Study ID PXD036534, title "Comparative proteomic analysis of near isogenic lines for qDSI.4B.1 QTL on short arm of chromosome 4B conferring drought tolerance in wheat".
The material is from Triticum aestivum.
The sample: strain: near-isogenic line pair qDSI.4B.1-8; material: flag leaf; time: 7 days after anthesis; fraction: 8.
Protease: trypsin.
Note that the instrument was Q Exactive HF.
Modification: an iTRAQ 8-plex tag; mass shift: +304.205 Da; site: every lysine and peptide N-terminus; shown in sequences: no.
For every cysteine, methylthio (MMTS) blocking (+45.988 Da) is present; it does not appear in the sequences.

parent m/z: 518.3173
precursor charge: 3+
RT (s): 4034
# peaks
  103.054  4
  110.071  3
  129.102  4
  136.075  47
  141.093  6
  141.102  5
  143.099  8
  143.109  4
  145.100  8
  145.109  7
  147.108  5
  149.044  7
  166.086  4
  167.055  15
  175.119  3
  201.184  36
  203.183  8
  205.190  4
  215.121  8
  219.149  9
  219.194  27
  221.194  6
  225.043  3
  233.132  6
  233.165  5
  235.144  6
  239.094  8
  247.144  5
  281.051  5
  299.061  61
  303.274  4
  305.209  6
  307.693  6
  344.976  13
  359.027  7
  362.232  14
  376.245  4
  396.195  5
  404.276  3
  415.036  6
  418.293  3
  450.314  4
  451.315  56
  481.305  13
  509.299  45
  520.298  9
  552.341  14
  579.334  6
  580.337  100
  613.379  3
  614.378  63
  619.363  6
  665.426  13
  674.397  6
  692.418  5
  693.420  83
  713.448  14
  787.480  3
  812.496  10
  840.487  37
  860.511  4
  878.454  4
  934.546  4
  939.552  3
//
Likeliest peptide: GFALFVYK
Reliability: near certain, 99%
Modified residues: only the fixed ones
Elemental formula: C63[13C]14H117N15[15N]2O16
Theoretical neutral mass: 1551.9275 Da
Bonds covered: 7 of 7
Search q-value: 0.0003
Stretches of unproven order: none
Interpreted peaks: y1 at 451.315, y2 at 614.378, y2^2 at 307.693, y3 at 713.448, y4 at 860.511, b1 at 362.232, b2 at 509.299, b3 at 580.337, b4 at 693.420, b5 at 840.487, b6 at 939.552, a2 at 481.305, a3 at 552.341, a4 at 665.426, a5 at 812.496, internal FV-CO at 219.149, internal FV at 247.144, imm Y at 136.075, cleaved tag at 305.209